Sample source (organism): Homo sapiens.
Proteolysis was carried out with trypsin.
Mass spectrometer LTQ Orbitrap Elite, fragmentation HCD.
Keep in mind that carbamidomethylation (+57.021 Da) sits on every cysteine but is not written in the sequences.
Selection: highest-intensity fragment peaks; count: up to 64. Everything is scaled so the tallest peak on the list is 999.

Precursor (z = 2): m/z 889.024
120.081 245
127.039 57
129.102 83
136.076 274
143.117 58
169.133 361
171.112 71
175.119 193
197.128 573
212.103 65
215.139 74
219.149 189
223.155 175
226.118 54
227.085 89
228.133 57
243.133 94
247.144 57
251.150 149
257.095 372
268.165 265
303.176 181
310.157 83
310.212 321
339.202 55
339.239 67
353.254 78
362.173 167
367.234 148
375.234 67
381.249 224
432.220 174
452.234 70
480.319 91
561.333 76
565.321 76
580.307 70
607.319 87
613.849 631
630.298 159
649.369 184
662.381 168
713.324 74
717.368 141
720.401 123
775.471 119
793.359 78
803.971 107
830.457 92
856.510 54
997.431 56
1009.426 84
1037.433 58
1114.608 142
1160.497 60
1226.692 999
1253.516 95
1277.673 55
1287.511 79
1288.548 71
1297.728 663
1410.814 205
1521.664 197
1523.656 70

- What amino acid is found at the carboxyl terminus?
  Residue: arginine (R).

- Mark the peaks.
  175.119: y1
375.234: y3
561.333: y5
662.381: y6
775.471: y7
565.321: y8²⁺
1226.692: y9
613.849: y9²⁺
1297.728: y10
649.369: y10²⁺
1410.814: y11
803.971: y13²⁺
171.112: b2
268.165: b3
367.234: b4
480.319: b5
143.117: a2
339.239: a4
310.212: int PVI
381.249: int APVI

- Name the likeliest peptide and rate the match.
  VAPVIAPK(+226.08)ITSVISR
How sure: 90%
Competing matches: none